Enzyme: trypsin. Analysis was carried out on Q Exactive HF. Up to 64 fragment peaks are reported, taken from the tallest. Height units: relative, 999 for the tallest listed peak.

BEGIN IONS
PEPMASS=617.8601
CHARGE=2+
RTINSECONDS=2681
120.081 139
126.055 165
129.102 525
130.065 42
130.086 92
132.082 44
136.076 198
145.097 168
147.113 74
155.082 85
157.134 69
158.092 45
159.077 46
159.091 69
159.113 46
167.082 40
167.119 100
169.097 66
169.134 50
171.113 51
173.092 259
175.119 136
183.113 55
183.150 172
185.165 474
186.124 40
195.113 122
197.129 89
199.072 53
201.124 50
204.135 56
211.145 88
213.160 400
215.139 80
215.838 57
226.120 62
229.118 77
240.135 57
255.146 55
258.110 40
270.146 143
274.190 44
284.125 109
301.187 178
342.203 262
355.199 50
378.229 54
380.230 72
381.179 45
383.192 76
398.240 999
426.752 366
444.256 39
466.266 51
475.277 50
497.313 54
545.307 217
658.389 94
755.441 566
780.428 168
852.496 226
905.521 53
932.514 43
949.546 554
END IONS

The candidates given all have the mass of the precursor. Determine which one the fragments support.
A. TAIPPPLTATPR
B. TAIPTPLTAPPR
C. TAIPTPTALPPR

A - TAIPPPLTATPR.

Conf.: 99%
Matched peaks: 175.12 (y1) | 444.26 (y4) | 545.31 (y5) | 658.39 (y6) | 755.44 (y7) | 378.23 (y7^2) | 852.50 (y8) | 426.75 (y8^2) | 949.55 (y9) | 475.28 (y9^2) | 173.09 (b2) | 158.09 (y1-NH3) | 255.15 (y2-NH3) | 932.51 (y9-NH3) | 155.08 (b2-H2O) | 145.10 (a2) | 270.15 (ATP internal)